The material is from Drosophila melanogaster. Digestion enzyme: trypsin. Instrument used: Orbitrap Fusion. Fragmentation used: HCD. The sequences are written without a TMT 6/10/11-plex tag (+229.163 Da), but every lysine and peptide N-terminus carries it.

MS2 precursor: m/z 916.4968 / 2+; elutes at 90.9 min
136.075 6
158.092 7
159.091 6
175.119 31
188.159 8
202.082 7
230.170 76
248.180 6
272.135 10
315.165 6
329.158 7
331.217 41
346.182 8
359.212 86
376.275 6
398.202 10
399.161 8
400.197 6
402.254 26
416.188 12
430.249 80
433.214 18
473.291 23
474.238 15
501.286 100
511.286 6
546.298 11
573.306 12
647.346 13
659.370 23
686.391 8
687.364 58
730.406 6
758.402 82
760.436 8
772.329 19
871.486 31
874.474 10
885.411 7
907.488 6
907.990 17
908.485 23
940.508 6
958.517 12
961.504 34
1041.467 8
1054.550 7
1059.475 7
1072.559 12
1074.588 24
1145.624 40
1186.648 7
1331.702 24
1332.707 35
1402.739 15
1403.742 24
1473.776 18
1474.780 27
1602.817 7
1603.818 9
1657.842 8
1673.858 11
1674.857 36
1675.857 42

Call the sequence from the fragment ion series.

The precursor ion (m/z 916.4968, charge 2+) has a neutral mass of 1830.979 Da.

We read the y series from the C-terminus, starting from water plus a proton (19.018):
y1 175.119: +156.101 = R
y3 346.182: +171.063 = a gap (could be G + N, in either order)
y4 433.214: +87.032 = S
y5 546.298: +113.084 = L/I
y6 647.346: +101.048 = T
y7 760.436: +113.090 = L/I
y8 874.474: +114.038 = N
y9 961.504: +87.030 = S
y10 1074.588: +113.084 = L/I
y11 1145.624: +71.036 = A
y12 1331.702: +186.078 = W
y13 1402.739: +71.037 = A
y14 1473.776: +71.037 = A
From the final y ion to the whole peptide (MH+): 358.21 = E with the terminal +229.16

b series, N-terminal residue first, counted from a proton (1.007):
b1 359.212: +358.205 = E with the terminal +229.16
b2 430.249: +71.037 = A
b3 501.286: +71.037 = A
b4 687.364: +186.078 = W
b5 758.402: +71.038 = A
b6 871.486: +113.084 = L/I
b7 958.517: +87.031 = S
b8 1072.559: +114.042 = N

Reading, N- to C-terminus: EAAWALSNLTLS<gap 171.063>R (unresolved stretches are given as masses). Each L may be isoleucine.

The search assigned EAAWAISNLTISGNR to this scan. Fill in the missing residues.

171.063: GN, 171.064 by calculation
Peptide mass: 1830.979 Da (calculated).

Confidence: 99%
Matched peaks:
175.119: y1
346.182: y3
433.214: y4
546.298: y5
647.346: y6
760.436: y7
874.474: y8
961.504: y9
1074.588: y10
1145.624: y11
1331.702: y12
1402.739: y13
1473.776: y14
359.212: b1
430.249: b2
501.286: b3
687.364: b4
758.402: b5
871.486: b6
958.517: b7
1072.559: b8
158.092: y1-17
272.135: y2-17
329.158: y3-17
416.188: y4-17
940.508: b7-18
1054.550: b8-18
331.217: a1
402.254: a2
473.291: a3
659.370: a4
730.406: a5
907.488: prec-18^2
202.082: internal-SN
315.165: internal-ISN
400.197: internal-AAWA
159.091: Imm-W
230.170: intact tag
1332.707: y12 iso1
1403.742: y13 iso1
1474.780: y14 iso1